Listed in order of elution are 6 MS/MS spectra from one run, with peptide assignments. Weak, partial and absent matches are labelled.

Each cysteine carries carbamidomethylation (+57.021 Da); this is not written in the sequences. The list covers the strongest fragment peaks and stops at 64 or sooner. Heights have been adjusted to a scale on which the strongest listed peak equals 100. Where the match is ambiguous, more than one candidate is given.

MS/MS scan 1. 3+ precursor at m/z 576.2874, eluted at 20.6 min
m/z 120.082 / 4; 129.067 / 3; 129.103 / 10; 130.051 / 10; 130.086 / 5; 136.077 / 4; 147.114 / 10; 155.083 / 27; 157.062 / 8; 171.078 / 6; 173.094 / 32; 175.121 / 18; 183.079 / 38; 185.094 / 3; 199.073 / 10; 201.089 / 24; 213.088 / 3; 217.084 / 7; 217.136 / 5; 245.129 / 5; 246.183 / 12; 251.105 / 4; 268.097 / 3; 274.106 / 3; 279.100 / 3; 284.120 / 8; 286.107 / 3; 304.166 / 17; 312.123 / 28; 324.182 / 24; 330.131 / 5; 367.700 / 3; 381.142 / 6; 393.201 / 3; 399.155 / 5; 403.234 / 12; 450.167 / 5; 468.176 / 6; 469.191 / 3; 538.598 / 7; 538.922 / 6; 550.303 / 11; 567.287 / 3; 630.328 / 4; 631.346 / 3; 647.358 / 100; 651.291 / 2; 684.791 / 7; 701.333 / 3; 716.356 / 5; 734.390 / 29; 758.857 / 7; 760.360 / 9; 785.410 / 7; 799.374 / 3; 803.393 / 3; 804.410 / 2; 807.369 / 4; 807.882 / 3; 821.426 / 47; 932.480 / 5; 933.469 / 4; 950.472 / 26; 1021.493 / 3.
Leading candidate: LPDGGHLTHGYMSDVK
Conf.: 85%
Lower-ranked matches: something unlisted (15%)
Fragment matches: 129.103 y1-H2O | 130.086 y1-NH3 | 136.077 immonium Y | 147.114 y1 | 246.183 y2 | 701.333 y13++ | 758.857 y14++ | 799.374 y7 | 807.369 y15++

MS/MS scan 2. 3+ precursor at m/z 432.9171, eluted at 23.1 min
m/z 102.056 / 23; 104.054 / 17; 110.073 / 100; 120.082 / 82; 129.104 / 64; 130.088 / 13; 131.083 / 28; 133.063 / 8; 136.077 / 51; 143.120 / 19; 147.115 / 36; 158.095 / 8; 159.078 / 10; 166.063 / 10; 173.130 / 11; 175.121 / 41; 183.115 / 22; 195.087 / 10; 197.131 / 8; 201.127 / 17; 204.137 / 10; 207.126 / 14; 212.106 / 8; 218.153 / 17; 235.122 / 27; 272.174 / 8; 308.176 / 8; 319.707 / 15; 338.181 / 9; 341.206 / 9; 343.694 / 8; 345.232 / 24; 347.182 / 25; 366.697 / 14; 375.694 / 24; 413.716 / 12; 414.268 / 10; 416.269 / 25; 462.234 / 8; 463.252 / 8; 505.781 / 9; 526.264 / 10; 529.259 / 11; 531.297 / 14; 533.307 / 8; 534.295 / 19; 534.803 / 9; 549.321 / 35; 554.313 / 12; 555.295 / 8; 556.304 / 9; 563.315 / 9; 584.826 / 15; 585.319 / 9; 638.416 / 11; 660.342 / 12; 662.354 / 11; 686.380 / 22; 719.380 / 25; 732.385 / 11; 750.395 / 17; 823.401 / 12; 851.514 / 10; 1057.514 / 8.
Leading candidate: KTGPNLHGLFGR
Conf.: 99%
Fragment matches: 110.073 immonium H | 120.082 immonium F | 158.095 y1-NH3 | 175.121 y1 | 308.176 internal-LHG | 343.694 y6++ | 505.781 y9++ | 533.307 b10++ | 534.295 y10++ | 549.321 y5 | 584.826 y11++ | 686.380 y6

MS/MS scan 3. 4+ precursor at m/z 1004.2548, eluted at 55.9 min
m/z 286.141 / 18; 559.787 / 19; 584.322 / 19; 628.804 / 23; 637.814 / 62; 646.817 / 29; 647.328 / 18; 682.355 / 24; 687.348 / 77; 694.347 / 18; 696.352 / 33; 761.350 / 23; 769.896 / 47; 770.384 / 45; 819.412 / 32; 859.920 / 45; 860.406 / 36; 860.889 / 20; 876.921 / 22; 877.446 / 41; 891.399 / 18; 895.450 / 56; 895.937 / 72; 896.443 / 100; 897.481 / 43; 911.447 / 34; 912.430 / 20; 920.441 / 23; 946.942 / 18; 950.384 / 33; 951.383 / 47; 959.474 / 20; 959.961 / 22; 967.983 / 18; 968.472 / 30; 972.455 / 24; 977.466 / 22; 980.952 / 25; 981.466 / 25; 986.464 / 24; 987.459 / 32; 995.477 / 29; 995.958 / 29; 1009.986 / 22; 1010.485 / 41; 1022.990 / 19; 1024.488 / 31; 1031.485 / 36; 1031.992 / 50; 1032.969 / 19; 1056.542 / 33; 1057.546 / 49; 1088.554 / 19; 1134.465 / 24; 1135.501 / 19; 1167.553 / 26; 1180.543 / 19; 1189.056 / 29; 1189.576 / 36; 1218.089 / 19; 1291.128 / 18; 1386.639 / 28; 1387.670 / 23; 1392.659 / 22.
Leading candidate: LVSNHSLHETSSVFVDSLTK(carb)ATCAPQHGAPGPGPADASK
Conf.: 35%
Lower-ranked matches: something unlisted (65%)
Fragment matches: 286.141 y6-NH3++ | 559.787 b10++ | 637.814 b12-H2O++ | 646.817 b12++ | 687.348 b13-H2O++ | 696.352 b13++ | 761.350 b14-NH3++ | 769.896 b14++ | 819.412 b15++ | 876.921 b16++ | 896.443 y10 | 911.447 b17-H2O++ | 920.441 b17++ | 967.983 b18-H2O++ | 968.472 b18-NH3++ | 972.455 y20-NH3++ | 980.952 y20++ | 1022.990 y21-NH3++ | 1024.488 y12 | 1031.485 y21++ | 1031.992 y21++ 13C | 1180.543 y24-NH3++ | 1189.056 y24++

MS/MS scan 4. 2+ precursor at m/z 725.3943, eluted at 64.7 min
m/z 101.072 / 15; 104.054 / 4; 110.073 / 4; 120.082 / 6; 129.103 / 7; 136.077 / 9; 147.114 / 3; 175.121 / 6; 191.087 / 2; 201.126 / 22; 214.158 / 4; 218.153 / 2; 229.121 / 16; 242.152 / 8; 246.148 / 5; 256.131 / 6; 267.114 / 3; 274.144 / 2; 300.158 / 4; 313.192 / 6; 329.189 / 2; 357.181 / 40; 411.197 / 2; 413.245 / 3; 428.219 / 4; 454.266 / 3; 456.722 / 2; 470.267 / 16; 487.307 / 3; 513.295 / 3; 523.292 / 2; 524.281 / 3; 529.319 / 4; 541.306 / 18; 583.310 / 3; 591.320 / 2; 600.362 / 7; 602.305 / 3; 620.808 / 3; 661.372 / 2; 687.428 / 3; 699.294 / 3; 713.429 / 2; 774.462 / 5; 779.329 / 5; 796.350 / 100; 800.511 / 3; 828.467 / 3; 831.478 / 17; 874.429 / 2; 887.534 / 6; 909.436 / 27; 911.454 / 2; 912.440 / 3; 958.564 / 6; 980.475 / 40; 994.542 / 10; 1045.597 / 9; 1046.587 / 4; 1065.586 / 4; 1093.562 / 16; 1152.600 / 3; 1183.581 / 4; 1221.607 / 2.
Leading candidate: VSSMSASADVLALAK
Conf.: 75%
Lower-ranked matches: something unlisted (25%)
Fragment matches: 104.054 immonium M | 129.103 y1-H2O | 147.114 y1 | 201.126 y2-NH3 | 218.153 y2 | 246.148 a3 | 256.131 b3-H2O | 274.144 b3 | 523.292 y11++ | 800.511 y8 | 887.534 y9 | 958.564 y10 | 1045.597 y11

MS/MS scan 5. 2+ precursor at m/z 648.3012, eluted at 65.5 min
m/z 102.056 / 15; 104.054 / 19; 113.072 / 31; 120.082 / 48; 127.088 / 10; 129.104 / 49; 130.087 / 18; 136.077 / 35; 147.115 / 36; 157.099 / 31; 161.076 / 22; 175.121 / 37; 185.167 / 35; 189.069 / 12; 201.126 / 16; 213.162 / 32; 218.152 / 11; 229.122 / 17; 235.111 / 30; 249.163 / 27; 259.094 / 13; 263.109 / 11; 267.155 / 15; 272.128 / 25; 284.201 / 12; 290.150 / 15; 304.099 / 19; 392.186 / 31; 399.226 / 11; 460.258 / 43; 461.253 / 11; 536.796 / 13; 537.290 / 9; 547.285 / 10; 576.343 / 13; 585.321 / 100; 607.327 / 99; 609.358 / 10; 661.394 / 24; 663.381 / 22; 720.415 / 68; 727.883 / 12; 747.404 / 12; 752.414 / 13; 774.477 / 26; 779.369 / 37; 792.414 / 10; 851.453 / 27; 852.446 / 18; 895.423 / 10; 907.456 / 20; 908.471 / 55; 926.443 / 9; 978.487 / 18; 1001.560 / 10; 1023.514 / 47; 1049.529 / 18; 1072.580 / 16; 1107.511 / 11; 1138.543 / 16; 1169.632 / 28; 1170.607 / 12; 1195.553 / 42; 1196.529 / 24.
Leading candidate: GMDGGMSIWDVK
Conf.: 65%
Lower-ranked matches: something unlisted (35%)
Fragment matches: 104.054 immonium M | 129.104 y1-H2O | 130.087 y1-NH3 | 147.115 y1 | 161.076 a2 | 189.069 b2 | 304.099 b3 | 547.285 y4 | 747.404 y6 | 1107.511 y10

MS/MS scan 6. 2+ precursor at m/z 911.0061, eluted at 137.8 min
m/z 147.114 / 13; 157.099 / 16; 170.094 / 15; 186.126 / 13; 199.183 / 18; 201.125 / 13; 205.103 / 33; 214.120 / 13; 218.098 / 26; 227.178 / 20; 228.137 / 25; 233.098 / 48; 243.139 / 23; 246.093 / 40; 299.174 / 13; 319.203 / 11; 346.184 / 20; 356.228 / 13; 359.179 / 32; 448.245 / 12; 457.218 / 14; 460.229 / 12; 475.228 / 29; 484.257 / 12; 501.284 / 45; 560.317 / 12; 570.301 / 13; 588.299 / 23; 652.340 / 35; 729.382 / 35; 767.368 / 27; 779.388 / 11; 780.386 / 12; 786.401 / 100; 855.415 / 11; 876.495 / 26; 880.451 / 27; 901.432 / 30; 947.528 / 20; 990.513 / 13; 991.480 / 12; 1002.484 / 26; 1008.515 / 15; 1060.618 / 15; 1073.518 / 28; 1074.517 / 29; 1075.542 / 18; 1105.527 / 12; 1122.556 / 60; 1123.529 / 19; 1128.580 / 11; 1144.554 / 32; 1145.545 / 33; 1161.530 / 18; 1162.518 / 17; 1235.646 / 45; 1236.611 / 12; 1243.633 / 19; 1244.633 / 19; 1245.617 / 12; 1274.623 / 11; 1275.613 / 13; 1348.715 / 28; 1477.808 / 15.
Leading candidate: VQAFDSLLAGPVAEYLK
Conf.: 75%
Lower-ranked matches: something unlisted (25%)
Fragment matches: 147.114 y1 | 228.137 b2 | 299.174 b3 | 876.495 y8 | 947.528 y9 | 1060.618 y10

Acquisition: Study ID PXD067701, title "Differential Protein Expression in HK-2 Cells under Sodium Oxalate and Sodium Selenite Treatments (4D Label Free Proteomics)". Sample species: Homo sapiens. Human proximal tubular HK-2 cells were exposed to sodium oxalate (with sodium selenite also studied) to investigate oxalate-induced injury and ferroptosis by label-free proteomics. These runs hold untreated HK-2 cells and sodium oxalate-treated cells, three replicates each. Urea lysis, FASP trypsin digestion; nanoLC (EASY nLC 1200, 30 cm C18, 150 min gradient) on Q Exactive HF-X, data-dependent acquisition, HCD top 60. Conditions of this sample: strain: HK-2; material: cells. Enzymatic digestion was performed using trypsin. Fragmentation mode: HCD.